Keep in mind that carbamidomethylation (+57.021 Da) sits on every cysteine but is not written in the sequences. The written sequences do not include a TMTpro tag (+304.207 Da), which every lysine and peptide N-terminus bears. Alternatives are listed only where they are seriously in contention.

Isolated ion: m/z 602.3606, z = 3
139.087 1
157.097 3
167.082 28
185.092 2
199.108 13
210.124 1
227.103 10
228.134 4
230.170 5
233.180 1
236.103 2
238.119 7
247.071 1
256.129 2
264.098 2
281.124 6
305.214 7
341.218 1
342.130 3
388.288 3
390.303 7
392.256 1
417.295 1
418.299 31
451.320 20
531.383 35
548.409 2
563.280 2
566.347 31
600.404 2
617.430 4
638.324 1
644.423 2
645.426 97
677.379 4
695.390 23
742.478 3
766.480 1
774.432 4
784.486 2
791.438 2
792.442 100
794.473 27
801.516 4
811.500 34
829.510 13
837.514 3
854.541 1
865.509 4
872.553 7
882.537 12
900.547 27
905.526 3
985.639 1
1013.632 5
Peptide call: ILNPSAIPEDK - 0.99
Calculated monoisotopic mass: 1804.0591 Da | Error: +0.5 ppm | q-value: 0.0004 | From protein: Myosin heavy chain, cardiac muscle isoform isoform X3 (LOC103050634, A0A9F2QWV4) | Position in protein: 814-824 | Taxon: Python bivittatus | Precursor neutral mass: 1804.060 Da | Order not fixed by the main ion series: none
Labelled peaks: [(157.097, "PS-CO internal"), (167.082, "PS-H2O internal"), (185.092, "PS internal"), (199.108, "PE-CO internal"), (227.103, "PE internal"), (228.134, "LN internal"), (238.119, "PSA-H2O internal"), (256.129, "PSA internal"), (305.214, "intact tag"), (342.130, "PED internal"), (390.303, "a1"), (418.299, "b1"), (451.320, "y1"), (531.383, "b2"), (566.347, "y2"), (617.430, "a3"), (645.426, "b3"), (677.379, "y3-H2O"), (695.390, "y3"), (742.478, "b4"), (774.432, "y4-H2O"), (792.442, "y4"), (801.516, "a5"), (811.500, "b5-H2O"), (829.510, "b5"), (872.553, "a6"), (882.537, "b6-H2O"), (900.547, "b6"), (905.526, "y5"), (985.639, "a7"), (1013.632, "b7")]

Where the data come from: This sample is of Python bivittatus origin. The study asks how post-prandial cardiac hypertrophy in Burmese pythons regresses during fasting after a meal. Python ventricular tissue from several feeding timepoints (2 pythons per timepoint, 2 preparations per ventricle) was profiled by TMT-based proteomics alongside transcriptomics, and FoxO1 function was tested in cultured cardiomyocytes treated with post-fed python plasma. Experimental condition: material: heart ventricle tissue; mixed: pooled feeding timepoints (TMT multiplex). Proteolysis: trypsin. Measurements were performed with Q Exactive HF-X as the instrument. Where isotope peaks gave a fragment's charge, it was converted to its singly charged m/z.